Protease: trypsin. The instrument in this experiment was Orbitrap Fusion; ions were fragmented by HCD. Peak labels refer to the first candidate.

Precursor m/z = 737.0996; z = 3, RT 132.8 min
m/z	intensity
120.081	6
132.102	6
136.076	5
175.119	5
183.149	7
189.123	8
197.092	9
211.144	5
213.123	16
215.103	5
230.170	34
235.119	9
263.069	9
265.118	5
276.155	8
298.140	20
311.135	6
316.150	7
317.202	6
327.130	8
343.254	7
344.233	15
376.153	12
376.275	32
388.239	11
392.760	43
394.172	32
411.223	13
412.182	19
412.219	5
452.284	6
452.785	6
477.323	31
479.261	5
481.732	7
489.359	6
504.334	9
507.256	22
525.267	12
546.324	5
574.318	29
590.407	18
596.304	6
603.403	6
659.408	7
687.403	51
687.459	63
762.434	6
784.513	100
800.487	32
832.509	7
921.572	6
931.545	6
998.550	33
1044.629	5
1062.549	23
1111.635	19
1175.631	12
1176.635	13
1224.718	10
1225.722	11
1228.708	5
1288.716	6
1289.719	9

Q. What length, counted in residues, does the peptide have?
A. 15 amino acid residues.

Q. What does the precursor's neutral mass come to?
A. 2208.277 Da [(m/z − 1.00728) × 3].

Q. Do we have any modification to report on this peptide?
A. Yes, it has a TMT 6/10/11-plex tag on the N-terminus, oxidation on M6 and a TMT 6/10/11-plex tag on K15.

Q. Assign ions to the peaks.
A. 376.275 [y1 +K[TMT6plex]]; 477.323 [y2 +T]; 590.407 [y3 +L]; 687.459 [y4 +P]; 344.233 [y4^2+]; 784.513 [y5 +P]; 392.760 [y5^2+]; 921.572 [y6 +H]; 317.202 [b1 +[TMT6plex]-S]; 388.239 [b2 +A]; 574.318 [b3 +W]; 687.403 [b4 +I]; 800.487 [b5 +L]; 1062.549 [b7 +M[Oxidation]D]; 1175.631 [b8 +L]; 1288.716 [b9 +I]; 452.284 [y6-H2O^2+]; 998.550 [b7-CH4SO]; 1111.635 [b8-CH4SO]; 1224.718 [b9-CH4SO]; 546.324 [a3]; 659.408 [a4]; 183.149 [PL-CO internal]; 211.144 [PL internal]; 235.119 [HP internal]; 263.069 [M[Oxidation]D internal]; 376.153 [LM[Oxidation]D internal]; 479.261 [DLIH internal]; 230.170 [whole tag]; 452.785 [y6-H2O^2+ isotope]; 1176.635 [b8 isotope]; 1225.722 [b9-CH4SO isotope]; 1289.719 [b9 isotope]

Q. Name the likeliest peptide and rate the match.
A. [TMT6plex]-SAWILM[Oxidation]DLIHPPLTK[TMT6plex] (99%)

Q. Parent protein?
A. Glutathione synthetase (Gss2, Q86B44), residues 470 to 484; it is shared, with other genes numbering 2.

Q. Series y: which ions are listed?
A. y1, y2, y3, y4, y5 and y6.

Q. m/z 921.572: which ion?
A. m/z 921.572 is assigned as y6, that is, the last 6 residues (HPPLTK), charge 1+.

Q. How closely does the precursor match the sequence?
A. The calculated value is m/z 737.0988, and the resulting error is +1.1 ppm.